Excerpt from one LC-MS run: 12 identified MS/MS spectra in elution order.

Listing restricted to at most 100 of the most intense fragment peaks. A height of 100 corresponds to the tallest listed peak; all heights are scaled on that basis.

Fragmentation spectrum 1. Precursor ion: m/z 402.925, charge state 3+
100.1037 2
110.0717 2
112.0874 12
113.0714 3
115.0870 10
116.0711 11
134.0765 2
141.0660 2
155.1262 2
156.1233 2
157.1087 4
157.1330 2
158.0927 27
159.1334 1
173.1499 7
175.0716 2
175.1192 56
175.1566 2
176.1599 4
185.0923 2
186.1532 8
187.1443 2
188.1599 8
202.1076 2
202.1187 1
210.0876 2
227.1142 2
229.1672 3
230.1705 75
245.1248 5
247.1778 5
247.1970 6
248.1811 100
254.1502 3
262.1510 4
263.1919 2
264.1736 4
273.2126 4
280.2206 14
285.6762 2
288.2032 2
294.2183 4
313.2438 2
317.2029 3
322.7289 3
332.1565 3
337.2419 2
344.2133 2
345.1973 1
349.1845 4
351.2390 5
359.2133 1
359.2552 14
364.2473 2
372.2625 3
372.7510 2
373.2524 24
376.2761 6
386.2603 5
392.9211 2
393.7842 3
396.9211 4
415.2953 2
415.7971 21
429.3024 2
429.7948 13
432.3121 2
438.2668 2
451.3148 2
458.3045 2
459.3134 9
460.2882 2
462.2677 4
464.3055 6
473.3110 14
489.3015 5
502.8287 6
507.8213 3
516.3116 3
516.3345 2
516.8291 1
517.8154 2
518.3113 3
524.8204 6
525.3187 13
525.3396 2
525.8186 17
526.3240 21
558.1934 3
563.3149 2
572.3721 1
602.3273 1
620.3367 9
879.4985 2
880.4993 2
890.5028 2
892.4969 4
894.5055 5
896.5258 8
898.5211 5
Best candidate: (+229.16)-K(+229.16)GTLSSR (0.99)
Fragment ions: imm R-NH3 112.0874, y1-H2O 157.1087, y1-NH3 158.0927, y1 175.1192, whole tag 230.1705, y2-NH3 245.1248, y2 262.1510, b1(2+) 294.2183, b2(2+) 322.7289, y3-NH3 332.1565, y3 349.1845, b3-H2O(2+) 364.2473, b3(2+) 373.2524, prec-H2O(3+) 396.9211, b4(2+) 429.7948, y4 462.2677, b5-H2O(2+) 464.3055, b5(2+) 473.3110, b6-H2O(2+) 507.8213, b6(2+) 516.8291, y5 563.3149, y6-H2O 602.3273, y6 620.3367

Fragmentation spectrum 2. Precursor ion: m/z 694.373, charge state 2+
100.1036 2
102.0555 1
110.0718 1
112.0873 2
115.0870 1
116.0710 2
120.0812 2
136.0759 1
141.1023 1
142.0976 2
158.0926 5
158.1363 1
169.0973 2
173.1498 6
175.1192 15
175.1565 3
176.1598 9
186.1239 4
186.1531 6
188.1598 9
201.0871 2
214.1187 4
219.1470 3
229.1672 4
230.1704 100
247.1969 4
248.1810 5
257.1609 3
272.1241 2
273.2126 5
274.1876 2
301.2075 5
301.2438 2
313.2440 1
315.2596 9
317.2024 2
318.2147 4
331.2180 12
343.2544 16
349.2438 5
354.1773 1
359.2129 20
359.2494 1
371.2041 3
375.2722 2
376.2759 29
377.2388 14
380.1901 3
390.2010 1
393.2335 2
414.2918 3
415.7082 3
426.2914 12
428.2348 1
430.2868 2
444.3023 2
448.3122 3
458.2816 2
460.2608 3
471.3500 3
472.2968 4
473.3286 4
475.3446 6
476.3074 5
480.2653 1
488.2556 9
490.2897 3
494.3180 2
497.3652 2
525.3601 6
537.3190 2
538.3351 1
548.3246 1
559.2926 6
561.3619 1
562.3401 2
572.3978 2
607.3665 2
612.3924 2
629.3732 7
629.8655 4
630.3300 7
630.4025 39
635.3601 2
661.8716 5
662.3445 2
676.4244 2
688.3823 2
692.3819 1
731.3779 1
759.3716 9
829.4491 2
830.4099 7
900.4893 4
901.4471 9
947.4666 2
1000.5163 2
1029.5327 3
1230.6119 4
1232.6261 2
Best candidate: (+229.16)-EEAAEAAVNVR (0.99)
Fragment ions: imm E 102.0555, imm R-NH3 112.0873, y1-NH3 158.0926, y1 175.1192, whole tag 230.1704, y2-NH3 257.1609, EAA internal 272.1241, y2 274.1876, a1 331.2180, b1 359.2129, y3-NH3 371.2041, a2 460.2608, b2 488.2556, b3 559.2926, y6 629.3732, b4 630.3300, a5 731.3779, b5 759.3716, y8 829.4491, b6 830.4099, y9 900.4893, b7 901.4471, b8 1000.5163, y10 1029.5327

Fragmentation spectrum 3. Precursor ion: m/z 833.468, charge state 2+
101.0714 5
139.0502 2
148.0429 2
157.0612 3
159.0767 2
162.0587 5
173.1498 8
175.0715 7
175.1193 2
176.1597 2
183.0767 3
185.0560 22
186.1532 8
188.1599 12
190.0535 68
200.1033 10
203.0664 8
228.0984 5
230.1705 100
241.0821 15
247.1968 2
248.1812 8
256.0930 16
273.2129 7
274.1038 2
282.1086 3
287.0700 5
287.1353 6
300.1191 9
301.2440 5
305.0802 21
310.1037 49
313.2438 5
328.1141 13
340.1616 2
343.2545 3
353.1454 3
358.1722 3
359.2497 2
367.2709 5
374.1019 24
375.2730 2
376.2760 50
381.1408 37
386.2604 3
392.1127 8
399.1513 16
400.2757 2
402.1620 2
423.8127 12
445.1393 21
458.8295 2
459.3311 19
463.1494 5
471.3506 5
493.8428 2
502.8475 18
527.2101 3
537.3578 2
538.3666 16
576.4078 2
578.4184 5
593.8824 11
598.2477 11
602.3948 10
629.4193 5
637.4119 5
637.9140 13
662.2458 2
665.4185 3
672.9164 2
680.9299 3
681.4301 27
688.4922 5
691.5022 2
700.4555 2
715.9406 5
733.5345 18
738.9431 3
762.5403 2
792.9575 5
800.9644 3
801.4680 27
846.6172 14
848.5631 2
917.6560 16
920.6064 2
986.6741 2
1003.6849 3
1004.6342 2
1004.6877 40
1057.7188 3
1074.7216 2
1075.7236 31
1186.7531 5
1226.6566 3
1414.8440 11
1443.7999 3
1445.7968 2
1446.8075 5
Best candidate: (+42.01)-M(+15.99)DSAQASALK(+229.16)K(+229.16) (0.99)
Fragment ions: imm Q 101.0714, SA internal 159.0767, a1 162.0587, DS-CO internal 175.0715, DS-H2O internal 185.0560, b1 190.0535, AQ internal 200.1033, DS internal 203.0664, whole tag 230.1705, b2-CH4SO 241.0821, DSA-H2O internal 256.0930, DSA internal 274.1038, b2-H2O 287.0700, SAQ internal 287.1353, b2 305.0802, b3-CH4SO 328.1141, SAQA internal 358.1722, y1-NH3 359.2497, b3-H2O 374.1019, y1 376.2760, b3 392.1127, b4-CH4SO 399.1513, DSAQ internal 402.1620, b4-H2O 445.1393, b4 463.1494, LK(+229.16) internal 471.3506, y5-H2O(2+) 493.8428, y5(2+) 502.8475, b5-CH4SO 527.2101, y6(2+) 538.3666, y7-NH3(2+) 593.8824, b6-CH4SO 598.2477, y7(2+) 602.3948, SALK(+229.16) internal 629.4193, y8(2+) 637.9140, b6 662.2458, y9-NH3(2+) 672.9164, y9(2+) 681.4301, y2 733.5345, y10(2+) 738.9431, prec-CH4SO(2+) 801.4680, y3 846.6172, y4 917.6560, y5-H2O 986.6741, y5 1004.6877, y6-H2O 1057.7188, y6 1075.7236, y7-NH3 1186.7531, b10-CH4SO 1226.6566

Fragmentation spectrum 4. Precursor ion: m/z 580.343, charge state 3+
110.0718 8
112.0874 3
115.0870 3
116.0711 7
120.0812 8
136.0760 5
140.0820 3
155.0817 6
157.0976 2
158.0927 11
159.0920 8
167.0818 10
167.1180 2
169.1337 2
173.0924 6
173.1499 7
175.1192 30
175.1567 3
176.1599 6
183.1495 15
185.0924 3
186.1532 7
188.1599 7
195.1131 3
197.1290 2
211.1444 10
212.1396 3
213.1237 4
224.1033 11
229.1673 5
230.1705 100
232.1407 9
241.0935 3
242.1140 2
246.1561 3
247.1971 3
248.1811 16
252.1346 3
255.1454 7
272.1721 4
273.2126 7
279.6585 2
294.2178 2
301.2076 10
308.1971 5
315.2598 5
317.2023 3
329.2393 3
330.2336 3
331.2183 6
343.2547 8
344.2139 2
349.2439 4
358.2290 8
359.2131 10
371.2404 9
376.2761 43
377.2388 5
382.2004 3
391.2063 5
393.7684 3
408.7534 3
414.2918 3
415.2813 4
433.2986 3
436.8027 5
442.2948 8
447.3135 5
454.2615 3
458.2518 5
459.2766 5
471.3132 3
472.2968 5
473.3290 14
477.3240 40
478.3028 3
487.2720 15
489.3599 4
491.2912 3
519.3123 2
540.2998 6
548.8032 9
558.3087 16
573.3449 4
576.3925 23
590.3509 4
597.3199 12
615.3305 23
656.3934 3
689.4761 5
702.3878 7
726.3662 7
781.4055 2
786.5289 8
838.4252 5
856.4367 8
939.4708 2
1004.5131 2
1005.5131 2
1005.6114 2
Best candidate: (+229.16)-AGEAGPSGPPLVTK(+229.16) (0.99)
Fragment ions: GPS-H2O internal 224.1033, whole tag 230.1705, GPS internal 242.1140, GPP internal 252.1346, a1 273.2126, b1 301.2076, PPL internal 308.1971, a2 330.2336, b2 358.2290, y1 376.2761, y5(2+) 393.7684, y6(2+) 442.2948, a3 459.2766, y2 477.3240, b3 487.2720, b4-H2O 540.2998, b4 558.3087, y3 576.3925, b5-H2O 597.3199, b5 615.3305, y4 689.4761, b7-H2O 781.4055, y5 786.5289, b8-H2O 838.4252, b8 856.4367

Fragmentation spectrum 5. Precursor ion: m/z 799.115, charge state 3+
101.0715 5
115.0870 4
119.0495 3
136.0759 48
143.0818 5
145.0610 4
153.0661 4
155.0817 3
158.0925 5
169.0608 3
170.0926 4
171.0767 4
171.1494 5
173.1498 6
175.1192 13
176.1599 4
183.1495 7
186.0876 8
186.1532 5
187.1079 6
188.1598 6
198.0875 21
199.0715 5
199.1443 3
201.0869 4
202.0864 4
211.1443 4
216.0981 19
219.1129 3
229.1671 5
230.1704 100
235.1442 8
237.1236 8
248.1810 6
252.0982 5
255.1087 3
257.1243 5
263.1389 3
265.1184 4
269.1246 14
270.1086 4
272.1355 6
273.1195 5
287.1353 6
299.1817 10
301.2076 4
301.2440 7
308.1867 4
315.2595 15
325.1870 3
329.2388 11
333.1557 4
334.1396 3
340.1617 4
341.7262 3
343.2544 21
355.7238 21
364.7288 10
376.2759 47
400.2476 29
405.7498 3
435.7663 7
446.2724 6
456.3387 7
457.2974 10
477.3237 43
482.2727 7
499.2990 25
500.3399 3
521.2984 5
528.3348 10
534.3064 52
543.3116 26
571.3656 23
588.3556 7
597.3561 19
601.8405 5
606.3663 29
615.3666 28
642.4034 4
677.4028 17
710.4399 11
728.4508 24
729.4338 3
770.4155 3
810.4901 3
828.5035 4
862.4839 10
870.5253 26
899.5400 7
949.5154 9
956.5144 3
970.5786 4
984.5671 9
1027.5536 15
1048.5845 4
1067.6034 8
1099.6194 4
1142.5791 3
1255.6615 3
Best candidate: (+229.16)-VQASIAANTYVVSGQAETK(+229.16) (0.99)
Fragment ions: imm Q 101.0715, imm Y 136.0759, whole tag 230.1704, SGQ-H2O internal 255.1087, AAN internal 257.1243, QAS-H2O internal 269.1246, SGQ internal 273.1195, QAS internal 287.1353, a1 301.2440, b1 329.2388, y1 376.2759, b2 457.2974, y2 477.3237, a3 500.3399, b3 528.3348, y3-H2O 588.3556, b4-H2O 597.3561, y3 606.3663, b4 615.3666, y4 677.4028, b5-H2O 710.4399, b5 728.4508, y6 862.4839, b7 870.5253, y7 949.5154, b8 984.5671, y8 1048.5845, b9-H2O 1067.6034

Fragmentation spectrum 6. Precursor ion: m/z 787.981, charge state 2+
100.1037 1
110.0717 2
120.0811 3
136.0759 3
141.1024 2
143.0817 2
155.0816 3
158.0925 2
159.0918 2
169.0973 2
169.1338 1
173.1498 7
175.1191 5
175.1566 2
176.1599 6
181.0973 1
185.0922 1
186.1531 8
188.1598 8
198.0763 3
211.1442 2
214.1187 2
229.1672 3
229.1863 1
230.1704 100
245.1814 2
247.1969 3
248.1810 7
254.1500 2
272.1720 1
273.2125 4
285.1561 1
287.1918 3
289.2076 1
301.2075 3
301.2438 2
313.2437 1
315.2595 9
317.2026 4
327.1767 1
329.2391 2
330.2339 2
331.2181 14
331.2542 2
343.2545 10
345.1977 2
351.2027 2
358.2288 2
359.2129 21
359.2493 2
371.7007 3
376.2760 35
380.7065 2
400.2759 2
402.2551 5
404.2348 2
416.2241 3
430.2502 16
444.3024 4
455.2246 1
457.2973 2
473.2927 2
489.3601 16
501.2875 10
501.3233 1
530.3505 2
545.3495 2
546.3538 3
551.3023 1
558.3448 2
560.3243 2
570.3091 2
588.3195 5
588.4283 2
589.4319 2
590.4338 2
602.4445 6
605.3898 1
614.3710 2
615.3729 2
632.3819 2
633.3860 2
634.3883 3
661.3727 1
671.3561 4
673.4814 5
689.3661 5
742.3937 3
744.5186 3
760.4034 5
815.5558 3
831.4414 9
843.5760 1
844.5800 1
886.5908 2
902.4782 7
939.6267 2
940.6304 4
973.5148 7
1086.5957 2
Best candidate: (+229.16)-EAASTAAAALLK(+229.16) (0.99)
Fragment ions: AAA internal 214.1187, whole tag 230.1704, AAAA internal 285.1561, a1 331.2181, b1 359.2129, y1-NH3 359.2493, y1 376.2760, a2 402.2551, b2 430.2502, a3 473.2927, y2 489.3601, b3 501.2875, a4 560.3243, b4-H2O 570.3091, b4 588.3195, y3 602.4445, a5 661.3727, b5-H2O 671.3561, y4 673.4814, b5 689.3661, b6-H2O 742.3937, y5 744.5186, b6 760.4034, y6 815.5558, b7 831.4414, y7 886.5908, b8 902.4782, b9 973.5148, b10 1086.5957

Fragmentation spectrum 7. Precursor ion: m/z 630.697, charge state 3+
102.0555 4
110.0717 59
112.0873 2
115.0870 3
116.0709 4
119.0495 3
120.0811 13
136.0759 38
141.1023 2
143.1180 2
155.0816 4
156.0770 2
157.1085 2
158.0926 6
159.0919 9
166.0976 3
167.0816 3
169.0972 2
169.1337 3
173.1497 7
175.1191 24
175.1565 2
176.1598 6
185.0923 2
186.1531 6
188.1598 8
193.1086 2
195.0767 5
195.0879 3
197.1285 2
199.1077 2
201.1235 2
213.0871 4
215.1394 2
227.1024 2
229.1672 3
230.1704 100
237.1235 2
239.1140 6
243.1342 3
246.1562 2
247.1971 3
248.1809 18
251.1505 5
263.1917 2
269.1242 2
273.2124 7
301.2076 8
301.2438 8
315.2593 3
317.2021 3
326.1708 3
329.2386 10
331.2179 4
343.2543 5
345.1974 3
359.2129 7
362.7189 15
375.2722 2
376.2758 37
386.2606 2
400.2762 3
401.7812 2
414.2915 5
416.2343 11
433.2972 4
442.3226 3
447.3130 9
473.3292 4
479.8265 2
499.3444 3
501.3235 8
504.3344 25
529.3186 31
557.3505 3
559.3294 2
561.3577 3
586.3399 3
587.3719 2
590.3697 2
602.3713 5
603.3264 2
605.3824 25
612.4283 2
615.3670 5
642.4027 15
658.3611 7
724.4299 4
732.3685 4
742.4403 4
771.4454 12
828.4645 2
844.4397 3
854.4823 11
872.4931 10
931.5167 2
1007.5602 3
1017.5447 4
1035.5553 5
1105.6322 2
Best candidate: (+229.16)-EGIIETYIHTGAK(+229.16) (0.99)
Fragment ions: imm E 102.0555, imm H 110.0717, imm Y 136.0759, IE-CO internal 215.1394, whole tag 230.1704, HT internal 239.1140, IE internal 243.1342, IH internal 251.1505, a1 331.2179, b1 359.2129, y5-H2O(2+) 362.7189, y1 376.2758, b2 416.2343, y2 447.3130, a3 501.3235, y3 504.3344, b3 529.3186, y4-H2O 587.3719, y4 605.3824, b4 642.4027, y5-H2O 724.4299, y5 742.4403, b5 771.4454, b6-H2O 854.4823, b6 872.4931, a7 1007.5602, b7-H2O 1017.5447, b7 1035.5553

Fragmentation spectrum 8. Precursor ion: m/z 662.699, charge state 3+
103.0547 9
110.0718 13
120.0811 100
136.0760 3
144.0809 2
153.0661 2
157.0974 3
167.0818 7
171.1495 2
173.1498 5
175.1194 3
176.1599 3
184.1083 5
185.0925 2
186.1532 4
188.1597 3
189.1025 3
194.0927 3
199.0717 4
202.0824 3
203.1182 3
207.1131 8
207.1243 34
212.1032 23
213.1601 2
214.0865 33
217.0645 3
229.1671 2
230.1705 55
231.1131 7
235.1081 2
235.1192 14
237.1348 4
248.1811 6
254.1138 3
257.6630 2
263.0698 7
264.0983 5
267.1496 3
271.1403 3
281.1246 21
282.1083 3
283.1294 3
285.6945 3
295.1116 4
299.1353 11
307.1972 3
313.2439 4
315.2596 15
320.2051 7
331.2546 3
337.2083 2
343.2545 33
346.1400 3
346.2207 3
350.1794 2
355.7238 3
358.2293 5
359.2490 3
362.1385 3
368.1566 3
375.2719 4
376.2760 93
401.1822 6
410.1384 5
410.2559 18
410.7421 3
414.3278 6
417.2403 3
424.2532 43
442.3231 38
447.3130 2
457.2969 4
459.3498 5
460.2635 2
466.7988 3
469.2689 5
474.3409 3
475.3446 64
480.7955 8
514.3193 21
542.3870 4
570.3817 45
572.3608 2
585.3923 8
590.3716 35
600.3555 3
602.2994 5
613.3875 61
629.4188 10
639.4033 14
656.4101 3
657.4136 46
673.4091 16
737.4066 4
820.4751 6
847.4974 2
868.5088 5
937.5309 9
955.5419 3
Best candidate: (+229.16)-LVQSPNSFFM(+15.99)DVK(+229.16) (0.99)
Fragment ions: imm F 120.0811, SP-CO internal 157.0974, SP-H2O internal 167.0818, PN-CO internal 184.1083, SP internal 185.0925, NS internal 202.0824, SF-CO internal 207.1131, PN internal 212.1032, whole tag 230.1705, SF internal 235.1081, M(+15.99)D internal 263.0698, SPN-H2O internal 281.1246, FM(+15.99) internal 295.1116, SPN internal 299.1353, a1 315.2596, b1 343.2545, y1-NH3 359.2490, M(+15.99)DV internal 362.1385, y1 376.2760, FM(+15.99)D internal 410.1384, a2 414.3278, b2 442.3231, y2 475.3446, a3 542.3870, b3 570.3817, y3-H2O 572.3608, y3 590.3716, a4 629.4188, b4-H2O 639.4033, b4 657.4136, y4-CH4SO 673.4091, y4 737.4066, y5-CH4SO 820.4751, b6 868.5088, b7-H2O 937.5309, b7 955.5419

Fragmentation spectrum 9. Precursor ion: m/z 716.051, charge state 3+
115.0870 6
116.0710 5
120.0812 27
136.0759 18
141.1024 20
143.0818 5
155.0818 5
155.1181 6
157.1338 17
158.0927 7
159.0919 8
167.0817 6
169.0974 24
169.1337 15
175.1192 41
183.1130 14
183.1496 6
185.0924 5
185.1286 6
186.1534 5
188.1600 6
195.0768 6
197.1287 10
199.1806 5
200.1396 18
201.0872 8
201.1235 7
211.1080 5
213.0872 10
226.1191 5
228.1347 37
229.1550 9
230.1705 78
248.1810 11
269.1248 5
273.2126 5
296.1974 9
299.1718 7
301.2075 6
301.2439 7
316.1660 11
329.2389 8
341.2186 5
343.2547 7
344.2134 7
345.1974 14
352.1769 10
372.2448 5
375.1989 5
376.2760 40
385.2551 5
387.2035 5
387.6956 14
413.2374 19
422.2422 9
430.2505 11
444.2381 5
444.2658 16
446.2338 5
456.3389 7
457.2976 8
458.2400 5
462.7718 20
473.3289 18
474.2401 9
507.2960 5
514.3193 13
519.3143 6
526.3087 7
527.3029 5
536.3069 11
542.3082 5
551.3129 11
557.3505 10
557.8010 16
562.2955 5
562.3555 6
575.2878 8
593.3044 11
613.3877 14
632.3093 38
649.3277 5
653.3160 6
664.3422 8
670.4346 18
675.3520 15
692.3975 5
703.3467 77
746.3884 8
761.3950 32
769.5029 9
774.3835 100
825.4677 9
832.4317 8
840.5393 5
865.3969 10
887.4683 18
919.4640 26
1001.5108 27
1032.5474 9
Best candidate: (+229.16)-DETGAAINLISAPAFAAER (0.99)
Fragment ions: imm F 120.0812, y1-NH3 158.0927, y1 175.1192, whole tag 230.1705, AIN internal 299.1718, PAF internal 316.1660, INL internal 341.2186, b1 345.1974, y3 375.1989, APAF internal 387.2035, y4 446.2338, PAFAA internal 458.2400, b2 474.2401, b3 575.2878, y5 593.3044, b4 632.3093, y6 664.3422, a5 675.3520, b5 703.3467, a6 746.3884, y7 761.3950, b6 774.3835, y8 832.4317, b7 887.4683, y9 919.4640, b8 1001.5108, y10 1032.5474

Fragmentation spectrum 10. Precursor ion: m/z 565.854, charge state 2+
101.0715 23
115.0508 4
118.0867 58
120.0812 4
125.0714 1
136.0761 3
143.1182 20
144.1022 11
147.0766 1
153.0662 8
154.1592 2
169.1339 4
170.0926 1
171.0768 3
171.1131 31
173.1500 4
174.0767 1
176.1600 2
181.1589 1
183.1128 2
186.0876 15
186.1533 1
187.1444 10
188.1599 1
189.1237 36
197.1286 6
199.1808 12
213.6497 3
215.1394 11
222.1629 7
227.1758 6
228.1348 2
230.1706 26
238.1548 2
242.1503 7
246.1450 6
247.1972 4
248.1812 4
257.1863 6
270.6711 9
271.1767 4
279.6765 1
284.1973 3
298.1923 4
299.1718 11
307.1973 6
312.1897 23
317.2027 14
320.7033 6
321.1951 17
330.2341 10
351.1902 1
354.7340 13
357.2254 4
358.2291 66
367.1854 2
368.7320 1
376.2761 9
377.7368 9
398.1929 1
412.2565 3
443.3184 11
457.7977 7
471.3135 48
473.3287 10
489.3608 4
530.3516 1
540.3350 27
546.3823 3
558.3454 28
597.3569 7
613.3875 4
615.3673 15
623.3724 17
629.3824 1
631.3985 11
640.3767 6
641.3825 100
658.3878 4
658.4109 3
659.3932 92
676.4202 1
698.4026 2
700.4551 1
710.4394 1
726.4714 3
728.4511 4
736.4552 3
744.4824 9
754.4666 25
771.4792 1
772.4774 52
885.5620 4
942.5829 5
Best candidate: (+229.16)-QISTLLGAV (0.99)
Fragment ions: imm Q 101.0715, y1 118.0867, y2-H2O 171.1131, TL-CO internal 187.1444, y2 189.1237, TL-H2O internal 197.1286, LL-CO internal 199.1808, TL internal 215.1394, LL internal 227.1758, y3-H2O 228.1348, whole tag 230.1706, LGA internal 242.1503, y3 246.1450, LLG internal 284.1973, a1 330.2341, b1 358.2291, a2 443.3184, b2 471.3135, a3 530.3516, b3-H2O 540.3350, b3 558.3454, a4 631.3985, b4-H2O 641.3825, b4 659.3932, a5 744.4824, b5-H2O 754.4666, b5 772.4774, b6 885.5620, b7 942.5829

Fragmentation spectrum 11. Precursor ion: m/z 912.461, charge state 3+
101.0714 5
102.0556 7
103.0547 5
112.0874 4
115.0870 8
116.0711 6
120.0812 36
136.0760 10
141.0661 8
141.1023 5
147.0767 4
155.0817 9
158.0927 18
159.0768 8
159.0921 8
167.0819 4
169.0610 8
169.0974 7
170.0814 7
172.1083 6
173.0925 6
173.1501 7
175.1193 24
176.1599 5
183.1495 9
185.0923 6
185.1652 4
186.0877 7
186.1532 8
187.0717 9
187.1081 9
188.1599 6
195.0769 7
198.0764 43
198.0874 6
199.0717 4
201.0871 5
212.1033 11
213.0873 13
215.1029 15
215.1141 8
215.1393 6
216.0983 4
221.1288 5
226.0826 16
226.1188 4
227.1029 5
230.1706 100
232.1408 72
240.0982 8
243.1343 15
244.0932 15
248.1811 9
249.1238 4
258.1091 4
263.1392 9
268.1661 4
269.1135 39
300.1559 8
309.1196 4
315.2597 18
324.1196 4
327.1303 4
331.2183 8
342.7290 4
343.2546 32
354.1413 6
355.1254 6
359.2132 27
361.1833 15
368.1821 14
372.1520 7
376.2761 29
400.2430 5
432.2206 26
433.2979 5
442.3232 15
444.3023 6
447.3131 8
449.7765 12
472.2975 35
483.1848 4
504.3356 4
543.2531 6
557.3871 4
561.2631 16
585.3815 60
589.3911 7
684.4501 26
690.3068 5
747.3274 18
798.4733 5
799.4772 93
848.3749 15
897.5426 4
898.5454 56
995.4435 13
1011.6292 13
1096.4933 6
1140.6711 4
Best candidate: (+229.16)-ELLVDVLEGANEQTFTGEEAEGR (0.99)
Fragment ions: imm Q 101.0714, imm E 102.0556, imm R-NH3 112.0874, imm F 120.0812, TG-H2O internal 141.0661, y1-NH3 158.0927, TG internal 159.0768, EG-H2O internal 169.0610, EA-CO internal 173.0925, y1 175.1193, AN internal 186.0877, EG internal 187.0717, VD-CO internal 187.1081, EA internal 201.0871, VD internal 215.1029, y2-NH3 215.1141, LE-CO internal 215.1393, NE-CO internal 216.0983, TF-CO internal 221.1288, NE-H2O internal 226.0826, whole tag 230.1706, y2 232.1408, EQ-H2O internal 240.0982, LE internal 243.1343, NE internal 244.0932, TF internal 249.1238, EQ internal 258.1091, LEG internal 300.1559, a1 331.2183, NEQ-H2O internal 354.1413, b1 359.2132, y3 361.1833, NEQ internal 372.1520, y4 432.2206, a2 444.3023, b2 472.2975, y5-H2O 543.2531, a3 557.3871, y5 561.2631, b3 585.3815, b4 684.4501, y6 690.3068, y7 747.3274, b5 799.4772, y8 848.3749, b6 898.5454, y9 995.4435, b7 1011.6292, y10 1096.4933, b8 1140.6711

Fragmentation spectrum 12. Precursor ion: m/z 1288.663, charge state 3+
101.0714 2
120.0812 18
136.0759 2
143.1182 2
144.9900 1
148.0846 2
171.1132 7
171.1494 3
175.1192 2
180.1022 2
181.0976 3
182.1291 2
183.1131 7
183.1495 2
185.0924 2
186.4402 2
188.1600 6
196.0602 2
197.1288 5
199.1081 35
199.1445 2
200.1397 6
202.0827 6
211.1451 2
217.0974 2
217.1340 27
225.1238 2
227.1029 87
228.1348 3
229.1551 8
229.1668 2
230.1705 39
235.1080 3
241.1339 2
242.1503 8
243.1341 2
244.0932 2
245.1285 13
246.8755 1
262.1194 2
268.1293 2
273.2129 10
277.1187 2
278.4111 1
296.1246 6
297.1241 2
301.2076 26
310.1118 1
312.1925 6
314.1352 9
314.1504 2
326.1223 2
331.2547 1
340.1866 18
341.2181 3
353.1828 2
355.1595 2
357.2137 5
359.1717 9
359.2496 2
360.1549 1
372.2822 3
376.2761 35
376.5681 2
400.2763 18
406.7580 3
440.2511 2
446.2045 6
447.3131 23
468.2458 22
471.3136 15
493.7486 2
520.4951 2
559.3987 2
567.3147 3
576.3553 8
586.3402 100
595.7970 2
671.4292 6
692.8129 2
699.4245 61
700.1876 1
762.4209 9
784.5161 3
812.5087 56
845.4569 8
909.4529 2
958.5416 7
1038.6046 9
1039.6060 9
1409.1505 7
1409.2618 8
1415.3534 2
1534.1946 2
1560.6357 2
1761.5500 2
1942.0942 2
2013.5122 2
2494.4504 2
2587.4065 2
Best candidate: (+229.16)-AVADLLPEIQVVAGDPFNSSPTDFELM(+15.99)GEEAK(+229.16) (0.90)
Fragment ions: imm Q 101.0714, imm F 120.0812, VA-CO internal 143.1182, VA internal 171.1132, VV-CO internal 171.1494, PT-H2O internal 181.0976, LP-CO internal 183.1495, SP internal 185.0924, PT internal 199.1081, VV internal 199.1445, QV-CO internal 200.1397, NS internal 202.0827, LP internal 211.1451, PF-CO internal 217.1340, EI-H2O internal 225.1238, PE internal 227.1029, QV internal 228.1348, whole tag 230.1705, IQ internal 242.1503, EI internal 243.1341, AGD internal 244.0932, PF internal 245.1285, FN internal 262.1194, a1 273.2129, FE internal 277.1187, PTD-H2O internal 296.1246, b1 301.2076, PTD internal 314.1352, LPE internal 340.1866, IQV internal 341.2181, PFN internal 359.1717, y1-NH3 359.2496, DPF internal 360.1549, a2 372.2822, y1 376.2761, b2 400.2763, PFNS internal 446.2045, y2 447.3131, PEIQ internal 468.2458, b3 471.3136, PEIQV internal 567.3147, y3 576.3553, b4 586.3402, a5 671.4292, b5 699.4245, y5 762.4209, a6 784.5161, b6 812.5087, y6-CH4SO 845.4569, y6 909.4529, y7-CH4SO 958.5416, b8 1038.6046, b8 13C 1039.6060

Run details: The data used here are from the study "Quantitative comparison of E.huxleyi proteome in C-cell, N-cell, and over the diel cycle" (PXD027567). Source species: Emiliania huxleyi. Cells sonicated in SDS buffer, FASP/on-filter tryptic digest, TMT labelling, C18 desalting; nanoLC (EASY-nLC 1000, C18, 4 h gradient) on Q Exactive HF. Peptides were generated by digestion with trypsin. The peptide ions were fragmented by HCD; the mass spectrometer was Q Exactive HF.